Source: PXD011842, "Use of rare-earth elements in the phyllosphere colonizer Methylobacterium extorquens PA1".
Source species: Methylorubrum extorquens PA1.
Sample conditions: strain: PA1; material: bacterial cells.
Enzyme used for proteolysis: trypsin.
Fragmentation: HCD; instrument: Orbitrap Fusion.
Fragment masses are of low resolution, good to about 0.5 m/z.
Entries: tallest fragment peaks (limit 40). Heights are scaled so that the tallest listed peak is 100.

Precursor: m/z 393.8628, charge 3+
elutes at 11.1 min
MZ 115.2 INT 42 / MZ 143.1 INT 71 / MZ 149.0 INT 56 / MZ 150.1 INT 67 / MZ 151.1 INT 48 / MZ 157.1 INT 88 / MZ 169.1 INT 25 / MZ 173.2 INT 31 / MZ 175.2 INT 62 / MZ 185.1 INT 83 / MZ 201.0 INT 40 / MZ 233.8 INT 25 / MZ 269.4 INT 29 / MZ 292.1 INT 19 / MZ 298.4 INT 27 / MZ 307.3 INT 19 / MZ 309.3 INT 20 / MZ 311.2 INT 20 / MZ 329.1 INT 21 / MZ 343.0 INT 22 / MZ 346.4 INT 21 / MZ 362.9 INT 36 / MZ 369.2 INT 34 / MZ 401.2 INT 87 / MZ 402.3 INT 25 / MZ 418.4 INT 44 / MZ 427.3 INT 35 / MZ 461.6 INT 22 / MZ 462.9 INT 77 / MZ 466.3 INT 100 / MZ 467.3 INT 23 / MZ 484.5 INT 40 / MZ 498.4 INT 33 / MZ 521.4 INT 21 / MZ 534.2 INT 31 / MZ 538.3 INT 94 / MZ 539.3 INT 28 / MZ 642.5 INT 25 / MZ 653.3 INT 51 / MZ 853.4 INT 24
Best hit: LAAAEADHPER (confidence 0.99)
Modified residues: none | Theoretical neutral mass: 1178.5680 Da | Cleavages seen: 9 of 10 | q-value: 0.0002
Fragment matches:
157.1: a2 or y1-18
175.2: y1
185.1: b2
201.0: y3^2+
362.9: y6^2+
401.2: y3
402.3: y3 iso1
427.3: y7^2+
462.9: y8^2+
498.4: y9^2+
534.2: y10^2+
538.3: y4
539.3: y4 iso1
653.3: y5
853.4: y7